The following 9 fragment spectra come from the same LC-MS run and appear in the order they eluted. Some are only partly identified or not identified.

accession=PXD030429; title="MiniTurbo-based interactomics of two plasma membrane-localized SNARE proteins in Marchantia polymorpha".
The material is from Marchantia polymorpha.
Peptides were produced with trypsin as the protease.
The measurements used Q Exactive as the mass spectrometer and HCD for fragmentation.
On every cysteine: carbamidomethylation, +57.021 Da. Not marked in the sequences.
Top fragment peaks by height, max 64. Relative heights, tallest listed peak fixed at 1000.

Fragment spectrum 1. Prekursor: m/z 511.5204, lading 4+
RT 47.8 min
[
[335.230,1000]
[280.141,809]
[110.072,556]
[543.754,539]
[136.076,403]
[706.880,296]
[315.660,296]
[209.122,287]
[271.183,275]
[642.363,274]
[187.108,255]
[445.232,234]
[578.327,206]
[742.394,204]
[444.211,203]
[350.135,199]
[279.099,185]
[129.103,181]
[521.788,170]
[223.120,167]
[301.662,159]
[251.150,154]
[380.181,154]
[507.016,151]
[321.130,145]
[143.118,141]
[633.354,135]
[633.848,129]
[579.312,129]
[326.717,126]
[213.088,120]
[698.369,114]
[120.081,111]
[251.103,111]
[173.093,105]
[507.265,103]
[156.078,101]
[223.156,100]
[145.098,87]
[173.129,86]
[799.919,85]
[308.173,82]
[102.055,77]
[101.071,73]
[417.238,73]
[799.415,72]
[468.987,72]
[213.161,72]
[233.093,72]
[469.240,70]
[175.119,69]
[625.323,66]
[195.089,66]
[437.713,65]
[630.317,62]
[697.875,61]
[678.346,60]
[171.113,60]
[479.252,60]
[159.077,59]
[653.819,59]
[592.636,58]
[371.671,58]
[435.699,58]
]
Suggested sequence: HLGHNAEQIEEDIRRPK via the M+1 peak - 0.99
Peaks accounted for:
| m/z | ion |
|---|---|
| 101.071 | Imm-Q |
| 102.055 | Imm-E |
| 110.072 | Imm-H |
| 129.103 | y(1)-H2O |
| 143.118 | internal-LG-CO |
| 171.113 | internal-LG |
| 195.089 | internal-GH |
| 223.120 | b(4)++ |
| 223.156 | a(2) |
| 251.150 | b(2) |
| 280.141 | b(5)++ |
| 308.173 | b(3) |
| 315.660 | b(6)++ |
| 326.717 | y(5)-NH3++ |
| 335.230 | y(5)++ |
| 371.671 | b(7)-NH3++ |
| 380.181 | b(7)++ |
| 417.238 | a(4) |
| 435.699 | b(8)-NH3++ |
| 444.211 | b(8)++ |
| 445.232 | b(4) |
| 507.016 | precursor-NH3++++ |
| 507.265 | precursor-NH3++++ isotope |
| 521.788 | y(8)++ |
| 578.327 | y(9)++ |
| 630.317 | b(6) |
| 633.354 | y(10)-H2O++ |
| 633.848 | y(10)-NH3++ |
| 642.363 | y(10)++ |
| 697.875 | y(11)-H2O++ |
| 698.369 | y(11)-NH3++ |
| 706.880 | y(11)++ |
| 742.394 | y(12)++ |
| 799.415 | y(13)++ |
| 799.919 | y(13)++ isotope |

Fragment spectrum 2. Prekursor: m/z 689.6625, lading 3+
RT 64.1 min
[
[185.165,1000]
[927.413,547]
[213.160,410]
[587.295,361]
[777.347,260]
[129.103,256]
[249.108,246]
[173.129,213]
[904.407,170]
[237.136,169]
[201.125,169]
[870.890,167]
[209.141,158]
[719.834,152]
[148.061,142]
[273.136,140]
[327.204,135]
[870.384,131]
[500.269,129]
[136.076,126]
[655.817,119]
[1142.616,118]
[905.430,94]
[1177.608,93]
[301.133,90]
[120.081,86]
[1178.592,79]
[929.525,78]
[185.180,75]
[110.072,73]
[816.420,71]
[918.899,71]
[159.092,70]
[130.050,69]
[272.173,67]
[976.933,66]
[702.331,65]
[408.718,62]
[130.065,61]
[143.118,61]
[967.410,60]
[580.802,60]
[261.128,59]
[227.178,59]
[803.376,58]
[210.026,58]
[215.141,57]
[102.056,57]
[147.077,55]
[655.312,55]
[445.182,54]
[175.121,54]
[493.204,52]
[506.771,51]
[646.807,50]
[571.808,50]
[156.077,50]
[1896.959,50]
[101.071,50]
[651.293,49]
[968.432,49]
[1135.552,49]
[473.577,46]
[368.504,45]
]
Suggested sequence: LVNWDEGGYKTTDSPMPR via the M+1 peak - 0.99
Peaks accounted for:
| m/z | ion |
|---|---|
| 102.056 | Imm-E |
| 136.076 | Imm-Y |
| 159.092 | Imm-W |
| 175.121 | y(1) |
| 185.165 | a(2) |
| 213.160 | b(2) |
| 272.173 | y(2) |
| 273.136 | internal-NW-CO |
| 301.133 | internal-NW |
| 327.204 | b(3) |
| 500.269 | y(4) |
| 587.295 | y(5) |
| 646.807 | y(12)-NH3++ |
| 655.312 | y(12)++ |
| 655.817 | y(12)++ isotope |
| 702.331 | y(6) |
| 719.834 | y(13)++ |
| 777.347 | y(14)++ |
| 803.376 | y(7) |
| 870.384 | y(15)++ |
| 870.890 | y(15)++ isotope |
| 904.407 | y(8) |
| 918.899 | y(16)-NH3++ |
| 927.413 | y(16)++ |
| 968.432 | y(17)-NH3++ |
| 976.933 | y(17)++ |

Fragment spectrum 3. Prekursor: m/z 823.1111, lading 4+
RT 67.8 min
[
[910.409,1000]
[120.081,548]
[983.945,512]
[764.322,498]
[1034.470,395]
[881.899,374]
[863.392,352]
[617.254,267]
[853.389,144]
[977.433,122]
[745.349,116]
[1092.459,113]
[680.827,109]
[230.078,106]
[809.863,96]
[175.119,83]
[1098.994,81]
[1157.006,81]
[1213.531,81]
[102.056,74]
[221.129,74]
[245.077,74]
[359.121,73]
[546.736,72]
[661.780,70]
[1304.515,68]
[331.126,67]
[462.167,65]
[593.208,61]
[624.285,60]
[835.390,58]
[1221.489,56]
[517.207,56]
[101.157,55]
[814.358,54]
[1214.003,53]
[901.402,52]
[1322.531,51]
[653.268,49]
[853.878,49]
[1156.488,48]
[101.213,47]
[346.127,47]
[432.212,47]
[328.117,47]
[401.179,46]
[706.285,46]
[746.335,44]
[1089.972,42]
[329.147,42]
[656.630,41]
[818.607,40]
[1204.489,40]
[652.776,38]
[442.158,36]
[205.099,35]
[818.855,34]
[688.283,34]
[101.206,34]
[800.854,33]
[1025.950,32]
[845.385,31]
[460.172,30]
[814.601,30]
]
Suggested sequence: REDTDFVNDETFGGSEEISNEERAEQER via the M+1 peak - 0.99
Peaks accounted for:
| m/z | ion |
|---|---|
| 102.056 | Imm-E |
| 120.081 | Imm-F |
| 175.119 | y(1) |
| 205.099 | internal-FG |
| 230.078 | internal-ND |
| 245.077 | internal-ED |
| 328.117 | internal-EDT-H2O |
| 329.147 | internal-VND |
| 331.126 | internal-SNE |
| 346.127 | internal-EDT |
| 359.121 | internal-NDE |
| 401.179 | b(3) |
| 460.172 | internal-NDET |
| 546.736 | b(9)++ |
| 617.254 | b(5) |
| 624.285 | y(10)++ |
| 652.776 | b(11)-H2O++ |
| 653.268 | b(11)-NH3++ |
| 661.780 | b(11)++ |
| 680.827 | y(11)++ |
| 745.349 | y(12)++ |
| 764.322 | b(6) |
| 800.854 | y(13)-H2O++ |
| 809.863 | y(13)++ |
| 818.607 | precursor-NH3++++ |
| 818.855 | precursor-NH3++++ isotope |
| 845.385 | b(7)-H2O |
| 853.389 | y(14)++ |
| 863.392 | b(7) |
| 881.899 | y(15)++ |
| 901.402 | y(16)-H2O++ |
| 910.409 | y(16)++ |
| 977.433 | b(8) |
| 983.945 | y(17)++ |
| 1025.950 | y(18)-NH3++ |
| 1034.470 | y(18)++ |
| 1089.972 | y(19)-H2O++ |
| 1092.459 | b(9) |
| 1098.994 | y(19)++ |
| 1156.488 | y(20)++ |
| 1204.489 | b(10)-NH3 |
| 1213.531 | y(21)++ |
| 1221.489 | b(10) |

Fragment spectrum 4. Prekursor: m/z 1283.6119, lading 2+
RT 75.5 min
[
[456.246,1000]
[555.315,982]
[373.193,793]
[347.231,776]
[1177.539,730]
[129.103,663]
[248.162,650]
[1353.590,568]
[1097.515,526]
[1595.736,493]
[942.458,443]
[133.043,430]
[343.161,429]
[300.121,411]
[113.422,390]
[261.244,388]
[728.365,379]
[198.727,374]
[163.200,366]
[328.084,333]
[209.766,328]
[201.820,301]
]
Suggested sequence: VICPSDLGKEISSSSEDEADVVTK via the M+1 peak - 0.60 / something unlisted - 0.40
Peaks accounted for:
| m/z | ion |
|---|---|
| 129.103 | y(1)-H2O |
| 133.043 | Imm-C(cam) |
| 248.162 | y(2) |
| 300.121 | internal-PSD |
| 347.231 | y(3) |
| 373.193 | b(3) |
| 728.365 | b(14)-H2O++ |
| 1595.736 | y(15) |

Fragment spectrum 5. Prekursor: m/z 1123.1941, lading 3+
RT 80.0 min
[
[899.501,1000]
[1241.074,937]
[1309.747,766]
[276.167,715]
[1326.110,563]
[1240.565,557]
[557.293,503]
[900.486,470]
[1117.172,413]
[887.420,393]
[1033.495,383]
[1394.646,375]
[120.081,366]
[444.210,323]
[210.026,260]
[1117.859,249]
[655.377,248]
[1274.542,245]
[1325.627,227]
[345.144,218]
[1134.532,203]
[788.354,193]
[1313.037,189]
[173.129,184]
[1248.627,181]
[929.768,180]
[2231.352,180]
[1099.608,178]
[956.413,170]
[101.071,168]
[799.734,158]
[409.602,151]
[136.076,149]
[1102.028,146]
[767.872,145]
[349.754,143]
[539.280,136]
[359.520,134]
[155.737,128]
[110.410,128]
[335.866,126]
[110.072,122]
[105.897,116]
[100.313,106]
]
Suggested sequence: ESTYVHAVPDSDSREPDAYIVLEDSVTDTR via the M+1 peak - 0.60 / something unlisted - 0.40
Peaks accounted for:
| m/z | ion |
|---|---|
| 110.072 | Imm-H |
| 136.076 | Imm-Y |
| 276.167 | y(2) |
| 444.210 | b(8)++ |
| 788.354 | b(7) |
| 887.420 | b(8) |
| 1033.495 | y(18)++ |
| 1117.172 | precursor-NH3+++ |
| 1134.532 | y(20)++ |
| 1240.565 | y(22)++ |
| 1241.074 | y(22)++ isotope |
| 1325.627 | y(24)++ |

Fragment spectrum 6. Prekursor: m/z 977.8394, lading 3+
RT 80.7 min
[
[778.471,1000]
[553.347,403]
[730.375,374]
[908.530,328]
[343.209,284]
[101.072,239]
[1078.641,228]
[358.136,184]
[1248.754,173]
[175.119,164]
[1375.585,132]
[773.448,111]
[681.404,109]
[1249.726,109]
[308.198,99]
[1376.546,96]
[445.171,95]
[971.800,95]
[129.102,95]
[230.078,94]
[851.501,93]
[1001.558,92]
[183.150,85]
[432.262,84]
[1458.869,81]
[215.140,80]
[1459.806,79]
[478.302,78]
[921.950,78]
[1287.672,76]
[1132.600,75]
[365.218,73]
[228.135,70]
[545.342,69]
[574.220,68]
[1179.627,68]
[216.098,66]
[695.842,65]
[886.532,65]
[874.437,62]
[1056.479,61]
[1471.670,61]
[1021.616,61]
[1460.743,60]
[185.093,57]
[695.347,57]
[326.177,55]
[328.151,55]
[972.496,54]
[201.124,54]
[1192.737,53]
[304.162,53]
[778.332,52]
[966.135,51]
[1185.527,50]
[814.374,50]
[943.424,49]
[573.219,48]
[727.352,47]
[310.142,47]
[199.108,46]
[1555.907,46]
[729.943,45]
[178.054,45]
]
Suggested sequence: NDQSQGTEEKSGNPPLGLGLGGLQPLPAR via the M+1 peak - 0.98
Peaks accounted for:
| m/z | ion |
|---|---|
| 101.072 | Imm-Q |
| 175.119 | y(1) |
| 216.098 | internal-QS |
| 228.135 | internal-GLG |
| 230.078 | b(2) |
| 308.198 | internal-PPL |
| 326.177 | y(3)-NH3 |
| 343.209 | y(3) |
| 358.136 | b(3) |
| 365.218 | internal-PPLG |
| 445.171 | b(4) |
| 478.302 | internal-PPLGL |
| 553.347 | y(5) |
| 573.219 | b(5) |
| 574.220 | b(5) isotope |
| 681.404 | y(6) |
| 729.943 | y(15)++ |
| 778.471 | y(16)++ |
| 851.501 | y(8) |
| 908.530 | y(9) |
| 1021.616 | y(10) |
| 1078.641 | y(11) |
| 1179.627 | y(24)++ |
| 1248.754 | y(13) |
| 1375.585 | b(13) |
| 1458.869 | y(15) |
| 1555.907 | y(16) |

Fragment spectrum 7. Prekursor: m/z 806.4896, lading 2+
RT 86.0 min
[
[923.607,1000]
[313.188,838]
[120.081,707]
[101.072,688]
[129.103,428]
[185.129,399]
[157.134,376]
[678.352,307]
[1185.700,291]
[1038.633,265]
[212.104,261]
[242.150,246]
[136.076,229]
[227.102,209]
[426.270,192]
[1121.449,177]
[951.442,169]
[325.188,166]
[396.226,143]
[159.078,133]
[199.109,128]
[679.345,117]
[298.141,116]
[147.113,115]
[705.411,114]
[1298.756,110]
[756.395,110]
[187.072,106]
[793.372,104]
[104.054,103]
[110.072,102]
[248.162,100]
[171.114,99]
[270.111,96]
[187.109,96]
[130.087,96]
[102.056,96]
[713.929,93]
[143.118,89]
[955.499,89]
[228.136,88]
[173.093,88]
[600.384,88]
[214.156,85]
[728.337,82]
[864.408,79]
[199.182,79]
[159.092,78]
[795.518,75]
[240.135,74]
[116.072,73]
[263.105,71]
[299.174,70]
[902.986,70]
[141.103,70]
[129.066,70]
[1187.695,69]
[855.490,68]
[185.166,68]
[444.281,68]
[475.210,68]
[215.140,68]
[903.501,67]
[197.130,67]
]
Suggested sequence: ALQLFDPLLRPSLK via the M+1 peak - 0.99
Peaks accounted for:
| m/z | ion |
|---|---|
| 101.072 | Imm-Q |
| 120.081 | Imm-F |
| 129.103 | y(1)-H2O |
| 130.087 | y(1)-NH3 |
| 147.113 | y(1) |
| 157.134 | a(2) |
| 185.129 | b(2) |
| 214.156 | internal-LQ-CO |
| 242.150 | internal-LQ |
| 263.105 | internal-FD |
| 313.188 | b(3) |
| 426.270 | b(4) |
| 444.281 | y(4) |
| 600.384 | y(5) |
| 705.411 | y(12)-NH3++ |
| 713.929 | y(12)++ |
| 923.607 | y(8) |
| 1038.633 | y(9) |
| 1185.700 | y(10) |

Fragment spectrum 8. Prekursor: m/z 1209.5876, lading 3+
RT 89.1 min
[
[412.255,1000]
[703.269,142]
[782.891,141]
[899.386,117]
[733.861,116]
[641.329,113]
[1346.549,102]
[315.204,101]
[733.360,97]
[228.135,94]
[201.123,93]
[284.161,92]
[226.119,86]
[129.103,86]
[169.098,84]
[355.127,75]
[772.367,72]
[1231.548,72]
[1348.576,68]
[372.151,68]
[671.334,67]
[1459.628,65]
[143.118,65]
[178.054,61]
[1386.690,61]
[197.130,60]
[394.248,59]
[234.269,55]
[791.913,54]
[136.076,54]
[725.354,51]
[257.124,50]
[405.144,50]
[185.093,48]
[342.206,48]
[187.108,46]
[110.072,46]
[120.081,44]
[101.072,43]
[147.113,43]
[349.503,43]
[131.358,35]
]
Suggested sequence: SPNM(ox)EQPVKNVAATVVQQDLLDGTDWMNDPPAK via the M+2 peak - 0.90
Peaks accounted for:
| m/z | ion |
|---|---|
| 101.072 | Imm-Q |
| 129.103 | y(1)-H2O |
| 147.113 | y(1) |
| 169.098 | internal-PA |
| 185.093 | b(2) |
| 197.130 | internal-PV |
| 201.123 | y(2)-NH3 |
| 226.119 | internal-QP |
| 228.135 | internal-VQ |
| 257.124 | internal-QQ |
| 315.204 | y(3) |
| 372.151 | internal-QQD |
| 394.248 | y(4)-H2O |
| 405.144 | internal-M(ox)EQ |
| 412.255 | y(4) |
| 641.329 | y(6) |
| 703.269 | b(6) |
| 733.360 | b(14)-H2O++ |
| 733.861 | b(14)-NH3++ |
| 772.367 | y(7) |
| 782.891 | b(15)-H2O++ |
| 791.913 | b(15)++ |
| 899.386 | b(8) |
| 1231.548 | y(11) |
| 1346.549 | y(12) |
| 1459.628 | y(13) |

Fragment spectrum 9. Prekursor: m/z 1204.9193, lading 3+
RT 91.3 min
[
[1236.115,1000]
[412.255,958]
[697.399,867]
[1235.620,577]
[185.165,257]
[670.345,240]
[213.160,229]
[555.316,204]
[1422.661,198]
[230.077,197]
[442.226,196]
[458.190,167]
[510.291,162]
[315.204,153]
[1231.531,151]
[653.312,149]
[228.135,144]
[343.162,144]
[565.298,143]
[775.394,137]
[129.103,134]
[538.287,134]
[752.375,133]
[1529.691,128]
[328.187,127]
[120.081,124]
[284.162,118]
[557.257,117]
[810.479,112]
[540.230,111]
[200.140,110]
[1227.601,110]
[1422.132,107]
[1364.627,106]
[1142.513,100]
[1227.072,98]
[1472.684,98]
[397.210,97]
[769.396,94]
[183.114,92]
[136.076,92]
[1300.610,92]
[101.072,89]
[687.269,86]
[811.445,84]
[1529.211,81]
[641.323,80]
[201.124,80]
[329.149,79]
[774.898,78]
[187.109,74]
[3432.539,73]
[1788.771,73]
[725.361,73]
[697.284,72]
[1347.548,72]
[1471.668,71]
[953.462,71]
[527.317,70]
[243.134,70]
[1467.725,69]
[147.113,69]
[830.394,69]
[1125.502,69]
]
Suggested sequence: LVDNLDVDEEPPQLEFVVDDDFEELPPAERK via the M+1 peak - 0.70 / LVDNLDVDEEPPQ(deam)LEFVVDDDFEELPPAERK - 0.20
The 1 Da shift has two readings: isotope or deamidation.
Peaks accounted for, taking the likeliest candidate:
| m/z | ion |
|---|---|
| 101.072 | Imm-Q |
| 120.081 | Imm-F |
| 129.103 | y(1)-H2O |
| 147.113 | y(1) |
| 185.165 | a(2) |
| 213.160 | b(2) |
| 328.187 | b(3) |
| 343.162 | internal-DNL |
| 442.226 | b(4) |
| 458.190 | internal-DNLD |
| 527.317 | a(5) |
| 538.287 | b(5)-NH3 |
| 555.316 | b(5) |
| 565.298 | internal-PPQLE |
| 653.312 | b(6)-NH3 |
| 670.345 | b(6) |
| 697.399 | y(6) |
| 752.375 | b(7)-NH3 |
| 769.396 | b(7) |
| 810.479 | y(7) |
| 830.394 | y(14)++ |
| 953.462 | y(16)++ |
| 1125.502 | b(10)-NH3 |
| 1142.513 | b(10) |
| 1235.620 | y(21)++ |
| 1236.115 | y(21)++ isotope |
| 1364.627 | y(23)++ |
| 1529.211 | y(26)++ |